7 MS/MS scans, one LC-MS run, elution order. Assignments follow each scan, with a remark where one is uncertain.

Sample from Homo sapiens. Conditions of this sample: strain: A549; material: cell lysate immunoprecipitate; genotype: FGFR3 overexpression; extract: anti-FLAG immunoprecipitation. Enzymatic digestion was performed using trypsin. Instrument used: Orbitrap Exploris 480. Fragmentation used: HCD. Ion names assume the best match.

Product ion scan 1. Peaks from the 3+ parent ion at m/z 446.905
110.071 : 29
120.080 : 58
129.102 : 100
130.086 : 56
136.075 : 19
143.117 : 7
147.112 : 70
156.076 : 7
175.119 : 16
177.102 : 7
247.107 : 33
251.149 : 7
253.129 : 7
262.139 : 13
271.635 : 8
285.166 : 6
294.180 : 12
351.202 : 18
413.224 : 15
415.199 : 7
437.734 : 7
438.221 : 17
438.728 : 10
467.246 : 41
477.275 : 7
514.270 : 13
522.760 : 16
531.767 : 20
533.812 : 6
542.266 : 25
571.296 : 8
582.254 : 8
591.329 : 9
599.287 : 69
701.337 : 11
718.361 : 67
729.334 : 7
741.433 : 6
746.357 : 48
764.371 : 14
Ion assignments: 147.112 is y1+ | 741.433 is y6+ | 129.102 is y1-H2O+ | 130.086 is y1-NH3+ | 413.224 is y7-NH3++ | 110.071 is imm H
Ranking:
  KC[+71.0371]GHTNNLRPK | tentative
Likely co-fragmented peptide: RQQEGFK (2+, m/z 446.73): 285.166 is b2+ | 294.180 is y2+ | 351.202 is y3+ | 542.266 is b4+ | 599.287 is b5+ | 746.357 is b6+

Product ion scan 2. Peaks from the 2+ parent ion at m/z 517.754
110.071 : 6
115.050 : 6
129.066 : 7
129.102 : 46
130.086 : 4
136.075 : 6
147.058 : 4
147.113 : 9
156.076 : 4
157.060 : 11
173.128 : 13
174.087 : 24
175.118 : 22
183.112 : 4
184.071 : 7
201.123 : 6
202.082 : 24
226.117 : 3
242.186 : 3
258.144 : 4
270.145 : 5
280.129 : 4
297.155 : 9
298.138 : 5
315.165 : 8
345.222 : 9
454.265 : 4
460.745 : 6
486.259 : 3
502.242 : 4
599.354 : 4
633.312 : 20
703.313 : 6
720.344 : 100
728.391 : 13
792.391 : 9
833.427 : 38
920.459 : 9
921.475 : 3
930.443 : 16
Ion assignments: 175.118 is y1+ | 345.222 is y3+ | 633.312 is y5+ | 720.344 is y6+ | 833.427 is y7+ | 920.459 is y8+ | 202.082 is b2+ | 315.165 is b3+ | 502.242 is y4-NH3+ | 703.313 is y6-NH3+ | 184.071 is b2-H2O+ | 297.155 is b3-H2O+ | 298.138 is b3-NH3+ | 174.087 is a2+ | 173.128 is internal-SL-CO | 183.112 is internal-SL-H2O | 201.123 is internal-SL
Ranking:
  NSLSNC[+71.0371]GIR | fairly confident
Source protein: Ribonuclease 3 (DROSHA, Q9NRR4)
Position in protein: 915-923

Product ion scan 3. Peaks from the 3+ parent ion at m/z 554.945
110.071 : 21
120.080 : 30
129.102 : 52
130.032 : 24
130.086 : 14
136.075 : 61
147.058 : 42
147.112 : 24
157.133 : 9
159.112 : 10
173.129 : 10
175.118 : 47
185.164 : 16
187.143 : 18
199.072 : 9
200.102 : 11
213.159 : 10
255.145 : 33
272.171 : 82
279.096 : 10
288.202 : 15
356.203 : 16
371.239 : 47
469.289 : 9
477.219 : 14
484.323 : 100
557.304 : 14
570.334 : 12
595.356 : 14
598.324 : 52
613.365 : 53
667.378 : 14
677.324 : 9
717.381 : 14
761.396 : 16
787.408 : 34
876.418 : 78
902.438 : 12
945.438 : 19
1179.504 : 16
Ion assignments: 175.118 is y1+ | 272.171 is y2+ | 371.239 is y3+ | 484.323 is y4+ | 613.365 is y5+ | 787.408 is y6+ | 902.438 is y7+ | 200.102 is b2+ | 356.203 is b3+ | 469.289 is b4+ | 598.324 is b5+ | 761.396 is b6+ | 876.418 is b7+ | 1179.504 is b9+ | 255.145 is y2-NH3+ | 595.356 is y5-H2O+ | 570.334 is a5+ | 185.164 is internal-LV-CO | 213.159 is internal-LV | 279.096 is internal-YD | 136.075 is imm Y
Ranking:
  AQRIEYDC[+71.0371]ELVPR | fairly confident
Source protein: Protein RCC2 (RCC2, Q9P258)
Position in protein: 298-310

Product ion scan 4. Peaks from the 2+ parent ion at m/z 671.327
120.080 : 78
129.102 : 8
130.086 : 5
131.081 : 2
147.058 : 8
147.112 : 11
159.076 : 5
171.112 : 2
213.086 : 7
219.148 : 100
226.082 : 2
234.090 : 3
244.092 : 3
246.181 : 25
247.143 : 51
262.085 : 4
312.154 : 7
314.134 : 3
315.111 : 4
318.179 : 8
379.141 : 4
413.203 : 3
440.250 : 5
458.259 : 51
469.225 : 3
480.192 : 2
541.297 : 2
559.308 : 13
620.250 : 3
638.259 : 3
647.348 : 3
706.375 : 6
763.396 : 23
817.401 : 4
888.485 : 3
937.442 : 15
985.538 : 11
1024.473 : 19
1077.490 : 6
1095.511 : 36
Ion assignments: 147.112 is y1+ | 246.181 is y2+ | 458.259 is y4+ | 559.308 is y5+ | 706.375 is y6+ | 763.396 is y7+ | 937.442 is y8+ | 469.225 is y8++ | 1024.473 is y9+ | 1095.511 is y10+ | 247.143 is b2+ | 318.179 is b3+ | 129.102 is y1-H2O+ | 130.086 is y1-NH3+ | 440.250 is y4-H2O+ | 541.297 is y5-H2O+ | 1077.490 is y10-H2O+ | 219.148 is a2+ | 131.081 is internal-AS-CO | 159.076 is internal-AS | 171.112 is internal-VA | 213.086 is internal-PD | 234.090 is internal-SC[+71.0371]-CO | 262.085 is internal-SC[+71.0371] | 312.154 is internal-PDV | 314.134 is internal-TPD | 379.141 is internal-C[+71.0371]GF | 413.203 is internal-TPDV | 480.192 is internal-C[+71.0371]GFT | 120.080 is imm F
Ranking:
  FVASC[+71.0371]GFTPDVK | fairly confident
Source protein: Transducin beta-like protein 2 (TBL2, Q9Y4P3)
Position in protein: 243-254

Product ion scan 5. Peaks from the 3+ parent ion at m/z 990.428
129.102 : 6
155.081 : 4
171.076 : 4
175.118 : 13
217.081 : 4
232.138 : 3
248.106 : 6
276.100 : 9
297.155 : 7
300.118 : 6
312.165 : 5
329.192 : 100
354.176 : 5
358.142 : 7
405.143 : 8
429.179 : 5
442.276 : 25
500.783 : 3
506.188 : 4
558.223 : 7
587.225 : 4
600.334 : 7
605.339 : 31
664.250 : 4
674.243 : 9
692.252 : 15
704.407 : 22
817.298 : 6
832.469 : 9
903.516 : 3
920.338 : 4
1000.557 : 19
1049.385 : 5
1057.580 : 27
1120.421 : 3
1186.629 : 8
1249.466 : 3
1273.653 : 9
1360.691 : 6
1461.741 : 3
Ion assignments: 175.118 is y1+ | 232.138 is y2+ | 329.192 is y3+ | 442.276 is y4+ | 605.339 is y5+ | 704.407 is y6+ | 832.469 is y7+ | 903.516 is y8+ | 1000.557 is y9+ | 500.783 is y9++ | 1057.580 is y10+ | 1186.629 is y11+ | 1273.653 is y12+ | 1360.691 is y13+ | 1461.741 is y14+ | 276.100 is b2+ | 405.143 is b3+ | 506.188 is b4+ | 692.252 is b6+ | 920.338 is b8+ | 1049.385 is b9+ | 1120.421 is b10+ | 1249.466 is b11+ | 312.165 is y3-NH3+ | 674.243 is b6-H2O+ | 248.106 is a2+ | 155.081 is internal-GP | 217.081 is internal-ES | 297.155 is internal-PAQ | 354.176 is internal-GPAQ | 358.142 is internal-EPM | 429.179 is internal-PMEA | 558.223 is internal-PMEAE
Ranking:
  TC[+71.0371]ETGEPMEAESGDTSSEGPAQVYLPGR | fairly confident
Source protein: Glutamate-rich WD repeat-containing protein 1 (GRWD1, Q9BQ67)
Position in protein: 10-37

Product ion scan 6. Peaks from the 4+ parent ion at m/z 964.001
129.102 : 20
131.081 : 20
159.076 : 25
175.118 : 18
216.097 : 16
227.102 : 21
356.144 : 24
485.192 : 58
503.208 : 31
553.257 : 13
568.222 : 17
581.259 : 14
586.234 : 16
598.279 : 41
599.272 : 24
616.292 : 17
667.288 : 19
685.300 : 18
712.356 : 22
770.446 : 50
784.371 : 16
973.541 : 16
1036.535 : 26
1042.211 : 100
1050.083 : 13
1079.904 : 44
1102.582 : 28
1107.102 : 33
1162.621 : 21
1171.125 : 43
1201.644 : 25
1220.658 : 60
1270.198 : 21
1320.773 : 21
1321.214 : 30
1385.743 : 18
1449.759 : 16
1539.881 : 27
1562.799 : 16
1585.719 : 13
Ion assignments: 175.118 is y1+ | 973.541 is y9+ | 1102.582 is y10+ | 1201.644 is y11+ | 1539.881 is y14+ | 770.446 is y14++ | 1050.083 is y20++ | 1107.102 is y21++ | 1171.125 is y22++ | 1220.658 is y23++ | 1270.198 is y24++ | 1449.759 is y27++ | 1562.799 is y29++ | 1042.211 is y29+++ | 1079.904 is y30+++ | 159.076 is b2+ | 503.208 is b5+ | 616.292 is b6+ | 1162.621 is y22-NH3++ | 598.279 is b6-H2O+ | 599.272 is b6-NH3+ | 712.356 is b7-NH3+ | 131.081 is a2+ | 216.097 is internal-NT | 227.102 is internal-PE | 356.144 is internal-PEE | 586.234 is internal-PEEET | 685.300 is internal-PEEETV
Ranking:
  SAENTILPEEETVVQNTSAGKDPLKVENSQVTVAVR | fairly confident
PTMs: none
Elemental formula: C163H274N46O61
Source protein: Kinesin-like protein KIF14 (KIF14, Q15058)
Position in protein: 329-364

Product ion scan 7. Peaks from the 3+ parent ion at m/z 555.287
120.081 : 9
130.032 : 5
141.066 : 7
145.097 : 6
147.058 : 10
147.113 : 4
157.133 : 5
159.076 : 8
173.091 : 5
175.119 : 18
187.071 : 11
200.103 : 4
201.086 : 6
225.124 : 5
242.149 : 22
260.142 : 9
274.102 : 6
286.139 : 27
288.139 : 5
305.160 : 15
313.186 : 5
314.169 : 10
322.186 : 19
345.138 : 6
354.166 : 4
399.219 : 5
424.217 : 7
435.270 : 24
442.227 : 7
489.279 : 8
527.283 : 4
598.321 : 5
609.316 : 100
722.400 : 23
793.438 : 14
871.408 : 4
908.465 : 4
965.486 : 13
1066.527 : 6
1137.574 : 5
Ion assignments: 175.119 is y1+ | 322.186 is y2+ | 435.270 is y3+ | 609.316 is y4+ | 305.160 is y4++ | 722.400 is y5+ | 793.438 is y6+ | 908.465 is y7+ | 965.486 is y8+ | 1066.527 is y9+ | 1137.574 is y10+ | 187.071 is b2+ | 286.139 is b3+ | 399.219 is b4+ | 527.283 is b5+ | 598.321 is b6+ | 871.408 is b9+ | 159.076 is a2+ | 145.097 is internal-AT-CO | 173.091 is internal-AT | 200.103 is internal-QA | 242.149 is internal-IQ | 260.142 is internal-IC[+71.0371]-CO | 274.102 is internal-TGD | 288.139 is internal-IC[+71.0371] | 313.186 is internal-IQA | 345.138 is internal-ATGD | 120.081 is imm F
Ranking:
  ADVIQATGDAIC[+71.0371]IFR | fairly confident
Source protein: FACT complex subunit SSRP1 (SSRP1, Q08945)
Position in protein: 189-203